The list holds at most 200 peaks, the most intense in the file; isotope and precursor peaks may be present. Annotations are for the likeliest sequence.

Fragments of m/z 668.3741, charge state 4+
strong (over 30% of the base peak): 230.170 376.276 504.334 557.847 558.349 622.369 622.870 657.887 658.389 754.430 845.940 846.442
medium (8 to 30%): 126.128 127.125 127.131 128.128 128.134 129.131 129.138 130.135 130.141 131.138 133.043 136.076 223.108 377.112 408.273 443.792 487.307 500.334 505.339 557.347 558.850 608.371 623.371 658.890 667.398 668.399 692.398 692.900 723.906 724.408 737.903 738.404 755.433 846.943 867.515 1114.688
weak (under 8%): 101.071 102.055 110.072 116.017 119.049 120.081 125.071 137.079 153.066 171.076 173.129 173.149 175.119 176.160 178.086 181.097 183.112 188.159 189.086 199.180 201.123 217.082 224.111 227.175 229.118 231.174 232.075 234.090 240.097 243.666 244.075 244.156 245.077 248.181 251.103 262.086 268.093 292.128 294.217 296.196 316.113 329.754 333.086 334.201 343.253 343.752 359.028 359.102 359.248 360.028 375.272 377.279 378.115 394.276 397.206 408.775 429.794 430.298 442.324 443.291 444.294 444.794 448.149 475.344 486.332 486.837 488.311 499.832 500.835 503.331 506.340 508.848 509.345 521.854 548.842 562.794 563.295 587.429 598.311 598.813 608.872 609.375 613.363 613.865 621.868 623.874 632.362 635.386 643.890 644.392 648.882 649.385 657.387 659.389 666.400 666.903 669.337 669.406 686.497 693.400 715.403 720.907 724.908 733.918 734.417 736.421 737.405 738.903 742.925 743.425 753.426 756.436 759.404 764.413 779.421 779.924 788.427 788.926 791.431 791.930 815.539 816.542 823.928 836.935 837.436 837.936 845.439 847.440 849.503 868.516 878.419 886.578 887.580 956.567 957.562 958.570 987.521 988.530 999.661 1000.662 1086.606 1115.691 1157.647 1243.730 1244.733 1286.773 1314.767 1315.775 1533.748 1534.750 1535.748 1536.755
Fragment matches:
ion	m/z
y1	376.276
y2	504.334
y3²⁺	334.201
y4	754.430
y5	867.515
b1	587.429
b1²⁺	294.217
b2	686.497
b2²⁺	343.752
b3	815.539
b3²⁺	408.273
b4	886.578
b4²⁺	443.792
b5	999.661
b5²⁺	500.334
b6	1114.688
b6²⁺	557.847
b7	1243.730
b7²⁺	622.369
b8	1314.767
b8²⁺	657.887
b9²⁺	737.903
b10²⁺	788.427
b11²⁺	845.940
y1-NH3	359.248
y2-NH3	487.307
y2-NH3²⁺	244.156
y3-H2O	649.385
y4-H2O	736.421
y4-NH3	737.405
y5-H2O	849.503
b6-H2O²⁺	548.842
b7-H2O²⁺	613.363
b8-H2O²⁺	648.882
b10-H2O²⁺	779.421
b11-H2O²⁺	836.935
a8	1286.773
internal-LS-CO	173.129
internal-LS-H2O	183.112
internal-TD-CO	189.086
internal-LL-CO	199.180
internal-LS	201.123
internal-TD	217.082
internal-SY-CO	223.108
internal-LL	227.175
internal-VE	229.118
internal-AC[+57.0215]	232.075
internal-C[+57.0215]T-CO	234.090
internal-C[+57.0215]T-H2O	244.075
internal-DE	245.077
internal-SY	251.103
internal-C[+57.0215]T	262.086
internal-YQ	292.128
internal-DEA	316.113
internal-C[+57.0215]TD-H2O	359.102
internal-C[+57.0215]TD	377.112
internal-AC[+57.0215]TD	448.149
immonium Q	101.071
immonium E	102.055
immonium C(cam)	133.043
immonium Y	136.076
cleaved tag	230.170
reporter ion	126.128
reporter ion	127.125
reporter ion	127.131
reporter ion	128.128
reporter ion	128.134
reporter ion	129.131
reporter ion	129.138
reporter ion	130.135
reporter ion	130.141
reporter ion	131.138
immonium Y+i	137.079
internal-SY-CO+i	224.111
cleaved tag+i	231.174
y1+i	377.279
internal-C[+57.0215]TD+i	378.115
b3²⁺+i	408.775
b4²⁺+i	444.294
b4²⁺+2i	444.794
y2-NH3+i	488.311
b5²⁺+i	500.835
y2+i	505.339
y2+2i	506.340
b6²⁺+i	558.349
b6²⁺+2i	558.850
b7-H2O²⁺+i	613.865
b7²⁺+i	622.870
b7²⁺+2i	623.371
b7²⁺+3i	623.874
b8²⁺+i	658.389
b8²⁺+2i	658.890
b8²⁺+3i	659.389
b9²⁺+i	738.404
b9²⁺+2i	738.903
y4+i	755.433
y4+2i	756.436
b10-H2O²⁺+i	779.924
b10²⁺+i	788.926
b3+i	816.542
b11-H2O²⁺+i	837.436
b11-H2O²⁺+2i	837.936
b11²⁺+i	846.442
b11²⁺+2i	846.943
b11²⁺+3i	847.440
y5+i	868.516
b4+i	887.580
b5+i	1000.662
b6+i	1115.691
b7+i	1244.733
b8+i	1315.775
Top candidate: [+229.1629]-K[+229.1629]VEALDEAC[+57.0215]TDLLSYQK[+229.1629]
Estimated probability: 99%
Competing matches: none in contention
PTMs: a TMT 6/10/11-plex tag on the N-terminus, a TMT 6/10/11-plex tag on K1, carbamidomethylation on C9 and a TMT 6/10/11-plex tag on K17
Precursor error: +4.4 ppm
Intensity explained: 82%
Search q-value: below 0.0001
Source protein: Phosphorylase b kinase regulatory subunit alpha, skeletal muscle isoform (Phka1, P18826)
Residues: 837-853
Species: Mus musculus

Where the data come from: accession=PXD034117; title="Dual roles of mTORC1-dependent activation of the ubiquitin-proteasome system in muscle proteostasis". The biological source of the sample is Mus musculus. Recorded for this sample: material: skeletal muscle. Cleavage enzyme: trypsin. Measurements were performed with Q Exactive HF as the instrument.